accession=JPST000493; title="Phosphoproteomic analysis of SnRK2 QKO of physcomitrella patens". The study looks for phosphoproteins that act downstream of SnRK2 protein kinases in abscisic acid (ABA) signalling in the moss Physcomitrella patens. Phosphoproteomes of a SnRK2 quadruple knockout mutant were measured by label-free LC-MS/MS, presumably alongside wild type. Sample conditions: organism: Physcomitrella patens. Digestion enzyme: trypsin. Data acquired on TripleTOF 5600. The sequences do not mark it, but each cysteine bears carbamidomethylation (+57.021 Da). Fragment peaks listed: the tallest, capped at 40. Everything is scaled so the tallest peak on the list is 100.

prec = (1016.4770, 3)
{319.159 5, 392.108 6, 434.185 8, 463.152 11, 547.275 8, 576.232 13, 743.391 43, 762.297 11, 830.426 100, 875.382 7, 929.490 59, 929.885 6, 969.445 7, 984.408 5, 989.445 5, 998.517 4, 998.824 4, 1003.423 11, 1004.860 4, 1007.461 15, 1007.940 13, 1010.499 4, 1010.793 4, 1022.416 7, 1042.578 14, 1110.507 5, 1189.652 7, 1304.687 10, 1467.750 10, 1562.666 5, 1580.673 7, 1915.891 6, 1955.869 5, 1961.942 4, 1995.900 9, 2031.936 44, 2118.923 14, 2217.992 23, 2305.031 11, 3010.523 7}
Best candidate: DM(ox)EALGELM(ox)TNETLYDFLVSPVIDGDK
How sure: confident
Calculated monoisotopic mass: 3046.4039 Da
Mass error: +1.7 ppm
Cleavages seen: 16 of 26
Neutral mass: 3046.409 Da
Peak annotations:
{319.159 5 (y3), 392.108 6 (b3), 434.185 8 (y4), 463.152 11 (b4), 547.275 8 (y5), 576.232 13 (b5), 743.391 43 (y7), 762.297 11 (b7), 830.426 100 (y8), 875.382 7 (b8), 929.490 59 (y9), 929.885 6 (?), 969.445 7 (?), 984.408 5 (?), 989.445 5 (?), 998.517 4 (?), 998.824 4 (?), 1003.423 11 (?), 1004.860 4 (?), 1007.461 15 (?), 1007.940 13 (?), 1010.499 4 (?), 1010.793 4 (precursor-NH3^3), 1022.416 7 (b9), 1042.578 14 (y10), 1110.507 5 (?), 1189.652 7 (y11), 1304.687 10 (y12), 1467.750 10 (y13), 1562.666 5 (b14-H2O), 1580.673 7 (b14), 1915.891 6 (?), 1955.869 5 (?), 1961.942 4 (?), 1995.900 9 (?), 2031.936 44 (?), 2118.923 14 (b18), 2217.992 23 (b19), 2305.031 11 (b20), 3010.523 7 (?)}